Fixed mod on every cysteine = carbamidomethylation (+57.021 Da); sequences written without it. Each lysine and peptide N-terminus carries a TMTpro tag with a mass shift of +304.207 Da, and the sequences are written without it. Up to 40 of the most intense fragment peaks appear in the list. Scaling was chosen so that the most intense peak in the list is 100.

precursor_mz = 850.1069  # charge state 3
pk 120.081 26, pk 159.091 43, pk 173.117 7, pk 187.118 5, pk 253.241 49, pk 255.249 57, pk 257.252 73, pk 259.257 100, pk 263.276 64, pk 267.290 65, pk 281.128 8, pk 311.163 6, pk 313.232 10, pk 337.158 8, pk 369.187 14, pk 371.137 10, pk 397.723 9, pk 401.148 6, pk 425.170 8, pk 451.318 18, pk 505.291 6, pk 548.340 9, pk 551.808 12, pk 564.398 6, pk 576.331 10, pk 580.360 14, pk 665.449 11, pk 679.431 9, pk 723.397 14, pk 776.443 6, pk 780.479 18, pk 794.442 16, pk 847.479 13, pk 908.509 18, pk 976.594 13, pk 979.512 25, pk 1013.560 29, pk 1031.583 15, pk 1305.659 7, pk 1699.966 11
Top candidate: AEAFANAWSAMGQETVEK, 99%
Molecular formula: C100[13C]14H176N24[15N]4O35S; Calculated mass: 2547.2925 Da; Mass error: +2.5 ppm; Matched intensity: 25%; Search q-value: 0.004; Precursor neutral mass: 2547.299 Da
Assignments:
pk 120.081 26 = imm F, pk 159.091 43 = imm W, pk 173.117 7 = ?, pk 187.118 5 = ?, pk 253.241 49 = ?, pk 255.249 57 = ?, pk 257.252 73 = ?, pk 259.257 100 = ?, pk 263.276 64 = ?, pk 267.290 65 = ?, pk 281.128 8 = ?, pk 311.163 6 = ?, pk 313.232 10 = ?, pk 337.158 8 = ?, pk 369.187 14 = ?, pk 371.137 10 = ?, pk 397.723 9 = ?, pk 401.148 6 = ?, pk 425.170 8 = ?, pk 451.318 18 = y1, pk 505.291 6 = b2, pk 548.340 9 = a3, pk 551.808 12 = ?, pk 564.398 6 = ?, pk 576.331 10 = b3, pk 580.360 14 = y2, pk 665.449 11 = ?, pk 679.431 9 = y3, pk 723.397 14 = b4, pk 776.443 6 = ?, pk 780.479 18 = y4, pk 794.442 16 = b5, pk 847.479 13 = ?, pk 908.509 18 = ?, pk 976.594 13 = ?, pk 979.512 25 = b7, pk 1013.560 29 = ?, pk 1031.583 15 = ?, pk 1305.659 7 = b10-H2O, pk 1699.966 11 = ?
Probable co-eluting peptide: VSGIDATTALNVGAPDVTLK/3 at m/z 850.82, with y2 564.40, y3 665.45, b5 776.44, b6 847.48, y6 976.59

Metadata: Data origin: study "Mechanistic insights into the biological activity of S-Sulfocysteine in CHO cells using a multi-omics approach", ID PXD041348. Biological source: Cricetulus griseus. Experimental condition: run type: fraction series; strain: CHO-K1 GS; material: cells; extract: tryptic peptides, high pH reversed-phase fraction; fraction: fraction 3. Proteins were cut into peptides with trypsin. Acquisition instrument: timsTOF Pro.